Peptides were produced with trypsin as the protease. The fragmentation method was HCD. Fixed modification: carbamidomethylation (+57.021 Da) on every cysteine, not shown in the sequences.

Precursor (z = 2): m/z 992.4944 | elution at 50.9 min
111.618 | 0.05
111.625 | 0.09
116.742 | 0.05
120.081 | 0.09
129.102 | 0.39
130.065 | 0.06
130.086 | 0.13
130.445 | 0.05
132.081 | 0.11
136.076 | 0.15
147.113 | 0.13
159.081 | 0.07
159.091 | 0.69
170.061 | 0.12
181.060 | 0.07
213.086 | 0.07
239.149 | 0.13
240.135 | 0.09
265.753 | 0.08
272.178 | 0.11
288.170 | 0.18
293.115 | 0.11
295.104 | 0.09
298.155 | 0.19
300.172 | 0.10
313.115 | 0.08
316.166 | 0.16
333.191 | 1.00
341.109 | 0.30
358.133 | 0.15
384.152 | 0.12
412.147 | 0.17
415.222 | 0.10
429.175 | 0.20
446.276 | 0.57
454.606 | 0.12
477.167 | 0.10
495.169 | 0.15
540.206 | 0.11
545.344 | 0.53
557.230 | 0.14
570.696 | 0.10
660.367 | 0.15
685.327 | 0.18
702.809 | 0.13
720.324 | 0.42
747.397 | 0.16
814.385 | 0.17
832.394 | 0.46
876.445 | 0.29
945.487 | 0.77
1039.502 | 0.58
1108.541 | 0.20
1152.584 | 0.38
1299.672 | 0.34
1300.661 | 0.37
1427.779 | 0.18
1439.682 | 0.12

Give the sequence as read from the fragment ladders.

Charge 2+ and m/z 992.4944 put the neutral mass of the precursor at 1982.974 Da.

From the C-terminus, the y series, with water plus one proton (19.018) as its origin:
y1 147.113: +128.095 = K
y2 333.191: +186.078 = W
y3 446.276: +113.085 = L/I
y4 545.344: +99.068 = V
y5 660.367: +115.023 = D
y6 747.397: +87.030 = S
y7 876.445: +129.048 = E
y8 1039.502: +163.057 = Y
y9 1152.584: +113.082 = L/I
y10 1299.672: +147.088 = F
y11 1427.779: +128.107 = K
Last y ion to MH+: 556.20 = a gap, not read here

b series, N-terminal end first, starting from the mass of a proton (1.007):
b? 358.133: +357.126 = a gap, not read here
b? 429.175: +71.042 = A
b? 557.230: +128.055 = Q
b? 685.327: +128.097 = K
b? 832.394: +147.067 = F
b? 945.487: +113.093 = L/I
b? 1108.541: +163.054 = Y

Reading, N- to C-terminus: [357.126]AQKFLYESDVLWK (unresolved stretches are given as masses). L is written for L/I.

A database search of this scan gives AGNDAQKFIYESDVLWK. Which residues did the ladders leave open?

AGND weighs 357.128, for the gap of 357.126.
The peptide's calculated mass is 1982.974 Da.

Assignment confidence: 0.99
Fragment assignments: 333.191: y2; 945.487: b9; 159.091: Imm-W; 1039.502: y8; 446.276: y3; 545.344: y4; 832.394: b8; 720.324: b13²⁺; 129.102: y1-H2O; 1152.584: y9; 1299.672: y10; 341.109: b4-NH3; 876.445: y7; 1108.541: b10; 429.175: b5; 685.327: b7; 1427.779: y11; 412.147: b5-NH3; 814.385: b8-H2O; 316.166: y2-NH3; 747.397: y6; 495.169: internal YESD; 136.076: Imm-Y; 358.133: b4; 660.367: y5; 557.230: b6; 130.086: y1-NH3; 147.113: y1; 293.115: internal YE; 540.206: b6-NH3; 272.178: internal LW-CO; 300.172: internal LW; 120.081: Imm-F